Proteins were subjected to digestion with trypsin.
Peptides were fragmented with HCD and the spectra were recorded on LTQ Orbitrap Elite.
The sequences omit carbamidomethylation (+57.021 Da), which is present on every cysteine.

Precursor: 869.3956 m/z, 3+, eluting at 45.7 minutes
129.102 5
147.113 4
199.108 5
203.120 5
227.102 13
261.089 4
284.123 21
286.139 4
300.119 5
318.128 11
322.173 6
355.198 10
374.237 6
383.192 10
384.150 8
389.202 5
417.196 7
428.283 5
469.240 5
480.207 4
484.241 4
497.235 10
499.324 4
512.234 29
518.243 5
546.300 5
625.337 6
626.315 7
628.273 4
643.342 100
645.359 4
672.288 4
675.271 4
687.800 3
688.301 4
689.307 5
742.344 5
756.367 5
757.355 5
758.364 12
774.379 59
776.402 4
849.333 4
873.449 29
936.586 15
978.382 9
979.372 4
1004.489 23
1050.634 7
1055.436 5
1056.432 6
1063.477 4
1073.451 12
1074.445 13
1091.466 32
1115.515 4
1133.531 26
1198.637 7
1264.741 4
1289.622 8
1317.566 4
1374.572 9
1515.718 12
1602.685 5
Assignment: TTDVTGNCELPEGVEMVMPGDNIK (0.99)
PTMs: only the fixed ones; Formula: C107H176N28O41S3; Calculated monoisotopic mass: 2605.1710 Da; Bonds covered: 16 of 23; Precursor neutral mass: 2605.165 Da
Explained peaks:
129.102 → y_1-H2O
147.113 → y_1
199.108 → int PE-CO
227.102 → int PE
261.089 → int EM
284.123 → int PEG
286.139 → int EGV
300.119 → b_3-H2O
318.128 → b_3
322.173 → y_6++
374.237 → y_3
383.192 → int PEGV
384.150 → int PGDN
389.202 → a_4
417.196 → b_4
497.235 → int PGDNI
512.234 → int PEGVE
518.243 → b_5
625.337 → y_6-H2O
626.315 → y_6-NH3
643.342 → y_6
672.288 → b_7-NH3
689.307 → b_7
756.367 → y_7-H2O
757.355 → y_7-NH3
758.364 → y_14++
774.379 → y_7
849.333 → b_8
873.449 → y_8
978.382 → b_9
1004.489 → y_9
1063.477 → a_10
1073.451 → b_10-H2O
1074.445 → b_10-NH3
1091.466 → b_10
1115.515 → y_10-H2O
1133.531 → y_10
1289.622 → y_12
1317.566 → b_12
1374.572 → b_13
1515.718 → y_14
1602.685 → b_15